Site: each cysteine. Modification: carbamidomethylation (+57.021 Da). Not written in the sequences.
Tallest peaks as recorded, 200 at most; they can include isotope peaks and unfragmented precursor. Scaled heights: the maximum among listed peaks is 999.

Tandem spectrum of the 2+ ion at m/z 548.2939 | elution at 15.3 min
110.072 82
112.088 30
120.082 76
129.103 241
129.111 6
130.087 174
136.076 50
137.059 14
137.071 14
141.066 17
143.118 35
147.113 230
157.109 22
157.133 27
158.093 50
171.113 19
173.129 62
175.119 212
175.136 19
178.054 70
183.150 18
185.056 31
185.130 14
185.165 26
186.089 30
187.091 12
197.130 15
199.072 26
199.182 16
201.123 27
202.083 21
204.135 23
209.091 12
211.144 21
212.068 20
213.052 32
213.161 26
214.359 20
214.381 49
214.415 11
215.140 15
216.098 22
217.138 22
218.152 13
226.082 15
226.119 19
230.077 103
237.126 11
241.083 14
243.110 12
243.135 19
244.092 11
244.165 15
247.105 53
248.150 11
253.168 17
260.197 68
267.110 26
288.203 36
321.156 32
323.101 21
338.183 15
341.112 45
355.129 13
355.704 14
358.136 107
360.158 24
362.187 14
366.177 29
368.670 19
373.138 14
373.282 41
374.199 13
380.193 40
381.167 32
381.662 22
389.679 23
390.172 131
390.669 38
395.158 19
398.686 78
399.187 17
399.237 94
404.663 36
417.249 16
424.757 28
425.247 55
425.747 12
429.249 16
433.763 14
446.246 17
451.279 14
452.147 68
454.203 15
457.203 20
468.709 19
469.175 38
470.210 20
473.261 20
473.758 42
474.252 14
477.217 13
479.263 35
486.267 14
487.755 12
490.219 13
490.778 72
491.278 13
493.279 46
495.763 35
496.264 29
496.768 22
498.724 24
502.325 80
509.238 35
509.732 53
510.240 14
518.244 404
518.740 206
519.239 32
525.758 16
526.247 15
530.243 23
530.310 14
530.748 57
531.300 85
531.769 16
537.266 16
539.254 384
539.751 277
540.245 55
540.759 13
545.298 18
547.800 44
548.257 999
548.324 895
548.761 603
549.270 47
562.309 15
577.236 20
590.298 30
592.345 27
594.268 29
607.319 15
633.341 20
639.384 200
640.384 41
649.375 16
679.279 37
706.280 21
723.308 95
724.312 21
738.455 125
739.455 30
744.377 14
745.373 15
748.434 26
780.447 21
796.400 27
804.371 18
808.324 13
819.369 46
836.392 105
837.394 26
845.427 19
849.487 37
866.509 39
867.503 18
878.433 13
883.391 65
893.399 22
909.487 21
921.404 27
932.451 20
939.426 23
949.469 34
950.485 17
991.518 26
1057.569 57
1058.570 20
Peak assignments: y1 +K 147.11 | y2 +I 260.20 | y3 +L 373.28 | y4 +E 502.33 | y5 +H 639.38 | y6 +V 738.46 | y7 +Q 866.51 | y7 2+ 433.76 | y8 2+ +N 490.78 | b2 +DN 230.08 | b3 +Q 358.14 | b4 +V 457.20 | b5 +H 594.27 | b6 +E 723.31 | b7 +L 836.39 | b8 +I 949.47 | y1-H2O 129.10 | y1-NH3 130.09 | y7-NH3 849.49 | y7-H2O 2+ 424.76 | y7-NH3 2+ 425.25 | b2-H2O 212.07 | b2-NH3 213.05 | b3-NH3 341.11 | b5-NH3 577.24 | b6-NH3 706.28 | b7-NH3 819.37 | b8-NH3 932.45 | a2 202.08 | internal VHE 366.18 | internal HEL 380.19 | internal VHEL 479.26 | internal HELI 493.28 | H immonium 110.07 | y7-NH3 2+ 13C 425.75 | y8 2+ 13C 491.28 | y5 13C 640.38 | b6 13C 724.31 | y6 13C 739.46 | b7 13C 837.39
Likeliest peptide: DNQVHELIK
Estimated confidence: 99%
Also possible: nothing close
Elemental formula: C47H78N14O16
Precursor error: +1.1 ppm
Intensity explained: 25%
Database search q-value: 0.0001
Order not fixed by the main ion series: none

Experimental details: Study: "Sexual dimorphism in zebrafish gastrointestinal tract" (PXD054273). This one is from Danio rerio. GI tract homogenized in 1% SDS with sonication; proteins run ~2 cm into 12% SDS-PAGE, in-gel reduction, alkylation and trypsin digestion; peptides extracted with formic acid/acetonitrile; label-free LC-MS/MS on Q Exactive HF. The peptides result from digestion with trypsin. Spectra from Q Exactive HF, fragmentation method HCD.